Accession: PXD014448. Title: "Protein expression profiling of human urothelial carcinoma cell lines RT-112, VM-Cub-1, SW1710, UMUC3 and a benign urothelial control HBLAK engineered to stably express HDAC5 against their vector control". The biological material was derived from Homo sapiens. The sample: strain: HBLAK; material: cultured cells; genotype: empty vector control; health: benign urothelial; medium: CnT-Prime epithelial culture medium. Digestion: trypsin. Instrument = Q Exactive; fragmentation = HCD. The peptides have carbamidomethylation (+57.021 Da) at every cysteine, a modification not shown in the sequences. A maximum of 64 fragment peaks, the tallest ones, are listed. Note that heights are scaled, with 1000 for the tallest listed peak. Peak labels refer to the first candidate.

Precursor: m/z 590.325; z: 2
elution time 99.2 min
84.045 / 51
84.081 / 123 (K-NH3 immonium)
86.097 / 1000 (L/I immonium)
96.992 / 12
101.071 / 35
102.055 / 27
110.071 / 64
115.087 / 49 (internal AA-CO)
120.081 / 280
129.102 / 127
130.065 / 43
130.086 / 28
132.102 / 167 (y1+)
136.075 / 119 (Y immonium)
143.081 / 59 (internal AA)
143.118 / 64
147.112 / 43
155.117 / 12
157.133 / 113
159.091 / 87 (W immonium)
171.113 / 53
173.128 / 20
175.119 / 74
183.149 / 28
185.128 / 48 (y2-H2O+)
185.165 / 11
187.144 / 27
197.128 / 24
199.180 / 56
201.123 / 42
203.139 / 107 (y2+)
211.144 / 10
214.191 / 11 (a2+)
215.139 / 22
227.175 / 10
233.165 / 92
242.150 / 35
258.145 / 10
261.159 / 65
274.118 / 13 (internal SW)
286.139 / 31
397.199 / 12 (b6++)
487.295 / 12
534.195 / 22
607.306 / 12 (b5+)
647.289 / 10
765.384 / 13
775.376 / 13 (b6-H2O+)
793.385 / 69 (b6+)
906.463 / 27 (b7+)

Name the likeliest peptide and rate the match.
1. KIDYSWIAAL, 0.99